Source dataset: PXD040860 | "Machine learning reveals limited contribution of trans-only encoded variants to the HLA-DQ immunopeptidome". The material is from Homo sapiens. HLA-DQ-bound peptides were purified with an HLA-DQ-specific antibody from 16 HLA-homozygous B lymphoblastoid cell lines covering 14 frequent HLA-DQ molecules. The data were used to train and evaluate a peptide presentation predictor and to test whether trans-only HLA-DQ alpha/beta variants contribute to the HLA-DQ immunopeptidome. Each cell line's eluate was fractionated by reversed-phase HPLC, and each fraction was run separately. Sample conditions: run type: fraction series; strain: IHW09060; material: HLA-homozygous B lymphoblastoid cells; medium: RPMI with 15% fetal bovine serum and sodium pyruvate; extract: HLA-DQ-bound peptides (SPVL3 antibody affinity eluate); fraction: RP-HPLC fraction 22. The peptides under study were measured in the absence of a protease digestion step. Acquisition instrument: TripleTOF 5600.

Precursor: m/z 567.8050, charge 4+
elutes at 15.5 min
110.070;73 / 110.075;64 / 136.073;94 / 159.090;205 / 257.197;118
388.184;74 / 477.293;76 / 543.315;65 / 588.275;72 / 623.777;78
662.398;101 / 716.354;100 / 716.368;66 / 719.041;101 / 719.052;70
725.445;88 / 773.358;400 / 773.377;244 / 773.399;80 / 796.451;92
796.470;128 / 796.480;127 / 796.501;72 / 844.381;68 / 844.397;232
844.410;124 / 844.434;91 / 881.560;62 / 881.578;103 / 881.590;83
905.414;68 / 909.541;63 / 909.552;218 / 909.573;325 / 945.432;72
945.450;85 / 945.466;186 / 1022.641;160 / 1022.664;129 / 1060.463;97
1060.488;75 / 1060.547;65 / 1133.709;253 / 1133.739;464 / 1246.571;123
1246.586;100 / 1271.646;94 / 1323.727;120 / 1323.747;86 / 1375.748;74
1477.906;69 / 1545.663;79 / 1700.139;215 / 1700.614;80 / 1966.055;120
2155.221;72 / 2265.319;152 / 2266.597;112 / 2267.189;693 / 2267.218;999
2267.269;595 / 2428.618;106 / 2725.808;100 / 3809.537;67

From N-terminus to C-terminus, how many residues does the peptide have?
Length: 20 residues.

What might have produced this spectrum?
{"IGGKRVNLAIWDTAGQERFH": "confident"}

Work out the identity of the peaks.
| m/z | ion |
|---|---|
| 110.070 | H immonium |
| 159.090 | W immonium |
| 588.275 | y4 |
| 623.777 | y10++ |
| 662.398 | b12++ |
| 716.354 | y5 |
| 719.041 | y19+++ |
| 725.445 | b7 |
| 773.377 | y6 |
| 844.410 | y7 |
| 881.578 | a9 |
| 909.573 | b9 |
| 945.450 | y8 |
| 1022.641 | b10 |
| 1060.488 | y9 |
| 1246.571 | y10 |
| 1323.747 | b12 |
| 1966.055 | b18 |

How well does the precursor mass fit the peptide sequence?
We calculate m/z 567.8054, so the error is -0.6 ppm.

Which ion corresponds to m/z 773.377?
The ion observed at m/z 773.377 is y6. It represents the last 6 residues (GQERFH), charge 1+.

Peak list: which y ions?
y4, y5, y6, y7, y8, y9, y10 and y19.

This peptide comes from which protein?
Ras-related protein Rab-21 (RAB21, Q9UL25), residues 63 to 82.